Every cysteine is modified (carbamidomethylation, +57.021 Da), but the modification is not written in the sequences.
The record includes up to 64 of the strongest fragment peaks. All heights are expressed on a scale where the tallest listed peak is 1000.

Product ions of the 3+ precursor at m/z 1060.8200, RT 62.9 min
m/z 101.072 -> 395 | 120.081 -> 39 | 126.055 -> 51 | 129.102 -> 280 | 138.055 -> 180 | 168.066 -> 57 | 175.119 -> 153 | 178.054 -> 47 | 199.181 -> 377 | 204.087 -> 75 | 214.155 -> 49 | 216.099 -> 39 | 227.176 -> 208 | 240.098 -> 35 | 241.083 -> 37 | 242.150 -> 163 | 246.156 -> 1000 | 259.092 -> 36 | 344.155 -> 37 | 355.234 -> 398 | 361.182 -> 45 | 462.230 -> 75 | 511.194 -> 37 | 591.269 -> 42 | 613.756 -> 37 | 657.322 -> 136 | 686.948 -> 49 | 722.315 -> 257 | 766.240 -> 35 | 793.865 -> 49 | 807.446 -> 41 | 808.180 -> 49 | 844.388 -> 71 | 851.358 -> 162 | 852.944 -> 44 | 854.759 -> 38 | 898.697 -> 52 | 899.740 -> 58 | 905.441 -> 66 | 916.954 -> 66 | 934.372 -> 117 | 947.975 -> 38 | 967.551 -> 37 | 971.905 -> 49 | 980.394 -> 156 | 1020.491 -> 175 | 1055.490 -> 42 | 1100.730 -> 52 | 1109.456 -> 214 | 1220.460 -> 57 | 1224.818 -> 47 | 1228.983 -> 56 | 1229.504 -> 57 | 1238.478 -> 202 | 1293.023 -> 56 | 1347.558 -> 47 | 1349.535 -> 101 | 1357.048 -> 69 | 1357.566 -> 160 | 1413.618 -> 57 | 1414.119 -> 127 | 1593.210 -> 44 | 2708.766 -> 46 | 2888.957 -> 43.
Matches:
* ILQLKESRQEEMNSQQEEEEMETDAR - 99%
Theoretical neutral mass: 3179.4347 Da
Intensity explained: 57%
Bonds covered: 12 of 25
Protein match: Splicing factor 3B subunit 2 (SF3B2, Q13435)
Measured neutral mass: 3179.438 Da
Order not fixed by the main ion series: L4-K5, E6-Q16
Explained peaks: 175.12 (y1), 246.16 (y2), 361.18 (y3), 462.23 (y4), 591.27 (y5), 722.32 (y6), 851.36 (y7), 980.39 (y8), 1238.48 (y10), 1293.02 (y21^2), 1413.62 (y23^2), 227.18 (b2), 355.23 (b3), 344.16 (y3-NH3), 199.18 (a2), 214.16 (int(LQ-CO)), 216.10 (int(SQ)), 241.08 (int(EE-H2O)), 242.15 (int(LQ)), 259.09 (int(EE)), 101.07 (Q immonium), 1414.12 (y23^2 iso1)

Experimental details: Sample origin: Homo sapiens. The sample: material: peripheral blood mononuclear cells; treatment: untreated control; extract: nuclear proteins; method: Q Exactive LC-MS/MS. The proteins underwent trypsin digestion. Precursor fragmentation: HCD.